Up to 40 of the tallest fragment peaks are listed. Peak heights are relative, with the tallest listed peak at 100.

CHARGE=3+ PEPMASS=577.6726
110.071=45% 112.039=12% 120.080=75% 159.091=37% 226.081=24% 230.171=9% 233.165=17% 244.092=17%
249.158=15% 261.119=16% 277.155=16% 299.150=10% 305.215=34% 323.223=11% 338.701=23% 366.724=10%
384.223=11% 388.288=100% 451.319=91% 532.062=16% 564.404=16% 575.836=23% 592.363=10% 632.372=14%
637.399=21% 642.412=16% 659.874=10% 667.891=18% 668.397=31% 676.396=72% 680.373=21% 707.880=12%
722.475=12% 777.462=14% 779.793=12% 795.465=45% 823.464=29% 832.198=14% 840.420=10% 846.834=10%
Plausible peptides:
#1 (+42.01)-SNK(+304.21)FLGTWK(+304.21), probability 99%
Error: -3.0 ppm
Intensity explained: 48%
Cleavages seen: 6 of 8
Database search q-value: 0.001
Protein match: Myelin P2 protein (PMP2, P02689)
Precursor neutral mass: 1729.996 Da
Residues the ladder does not order: S1-N2, G6-T7
Fragment assignments:
451.32  y1
120.08  imm. F
676.40  b3
795.47  y4
159.09  imm. W
305.22  whole tag
823.46  b4
226.08  b2-H2O
338.70  b3++
637.40  y2
244.09  b2
777.46  y4-H2O

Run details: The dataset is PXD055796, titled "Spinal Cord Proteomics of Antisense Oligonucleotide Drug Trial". The sample material stems from Homo sapiens. Recorded for this sample: run type: fraction series; material: spinal cord tissue; extract: high-pH reversed-phase peptide fraction; fraction: 28. Peptides were generated by digestion with trypsin. Data were collected with HCD fragmentation on Orbitrap Astral.